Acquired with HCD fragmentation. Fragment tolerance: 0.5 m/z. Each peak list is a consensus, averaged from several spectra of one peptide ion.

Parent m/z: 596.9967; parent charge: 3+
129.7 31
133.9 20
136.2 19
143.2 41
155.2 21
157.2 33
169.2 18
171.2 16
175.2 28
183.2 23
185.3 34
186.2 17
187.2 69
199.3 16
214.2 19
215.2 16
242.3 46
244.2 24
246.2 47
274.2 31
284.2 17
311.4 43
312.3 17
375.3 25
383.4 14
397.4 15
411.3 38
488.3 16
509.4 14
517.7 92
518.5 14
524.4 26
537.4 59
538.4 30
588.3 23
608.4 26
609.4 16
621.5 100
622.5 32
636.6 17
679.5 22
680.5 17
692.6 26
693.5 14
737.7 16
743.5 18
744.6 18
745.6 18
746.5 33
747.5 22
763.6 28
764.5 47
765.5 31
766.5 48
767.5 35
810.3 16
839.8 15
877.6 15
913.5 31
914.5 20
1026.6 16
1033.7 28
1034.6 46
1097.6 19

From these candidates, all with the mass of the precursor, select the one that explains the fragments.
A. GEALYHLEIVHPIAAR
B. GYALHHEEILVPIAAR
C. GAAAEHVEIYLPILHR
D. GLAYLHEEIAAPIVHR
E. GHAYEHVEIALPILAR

GLAYLHEEIAAPIVHR, listed as D. Count the b and y ions that match: 9 for A, 6 for B, 7 for C, 16 for D and 7 for E.

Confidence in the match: 0.99
Fragment assignments:
136.2: Y immonium
143.2: a2
157.2: y1-H2O
171.2: b2
175.2: y1
214.2: a3
242.3: b3
311.4: y5++
312.3: y2
411.3: y3
524.4: y4
621.5: y5
622.5: y5 isotope
636.6: y11++
692.6: y6
693.5: y6 isotope
745.6: y7-H2O
763.6: y7
766.5: b7-H2O
810.3: y14++
913.5: b8
914.5: b8 isotope
1026.6: b9
1097.6: b10